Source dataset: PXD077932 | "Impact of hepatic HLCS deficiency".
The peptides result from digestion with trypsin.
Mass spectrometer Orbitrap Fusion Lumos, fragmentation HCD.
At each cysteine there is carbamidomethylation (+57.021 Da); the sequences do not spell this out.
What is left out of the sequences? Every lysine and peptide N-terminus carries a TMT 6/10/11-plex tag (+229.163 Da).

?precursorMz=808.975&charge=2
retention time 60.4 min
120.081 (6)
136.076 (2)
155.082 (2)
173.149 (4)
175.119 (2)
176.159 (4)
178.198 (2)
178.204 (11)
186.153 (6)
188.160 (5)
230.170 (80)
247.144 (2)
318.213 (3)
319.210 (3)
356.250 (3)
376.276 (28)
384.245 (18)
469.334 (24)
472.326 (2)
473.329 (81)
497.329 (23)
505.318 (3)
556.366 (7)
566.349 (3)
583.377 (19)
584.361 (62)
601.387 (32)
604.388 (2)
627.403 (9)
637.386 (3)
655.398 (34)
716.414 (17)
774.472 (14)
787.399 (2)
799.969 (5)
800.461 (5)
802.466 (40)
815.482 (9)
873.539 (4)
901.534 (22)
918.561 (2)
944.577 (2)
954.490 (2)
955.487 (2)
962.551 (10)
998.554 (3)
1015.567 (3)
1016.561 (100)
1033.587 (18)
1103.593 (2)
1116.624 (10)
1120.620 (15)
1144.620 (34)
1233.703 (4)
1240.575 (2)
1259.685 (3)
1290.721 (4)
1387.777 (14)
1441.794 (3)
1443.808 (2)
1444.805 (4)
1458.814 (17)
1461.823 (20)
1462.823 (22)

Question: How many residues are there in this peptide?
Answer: 11 residues.

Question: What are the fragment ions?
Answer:
y1 +K	376.276
y2 +P	473.329
y3 +Q	601.387
y4 +D	716.414
y5 +V	815.482
y6 +F	962.551
y7 +A	1033.587
y8 +S	1120.620
y9 +L	1233.703
y10 +G	1290.721
b2 +PG	384.245
b3 +L	497.329
b4 +S	584.361
b5 +A	655.398
b6 +F	802.466
b7 +V	901.534
b8 +D	1016.561
b9 +Q	1144.620
y3-H2O	583.377
y8-NH3	1103.593
b4-H2O	566.349
b5-H2O	637.386
b8-H2O	998.554
a2	356.250
a3	469.334
a4	556.366
a5	627.403
a6	774.472
a7	873.539
a9	1116.624
p-H2O(2+)	799.969
p-NH3(2+)	800.461
FV internal	247.144
imm. F	120.081
cleaved tag	230.170

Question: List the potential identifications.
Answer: PGLSAFVDQPK
Chance of being right: 99%

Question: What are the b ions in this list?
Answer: b2, b3, b4, b5, b6, b7, b8 and b9.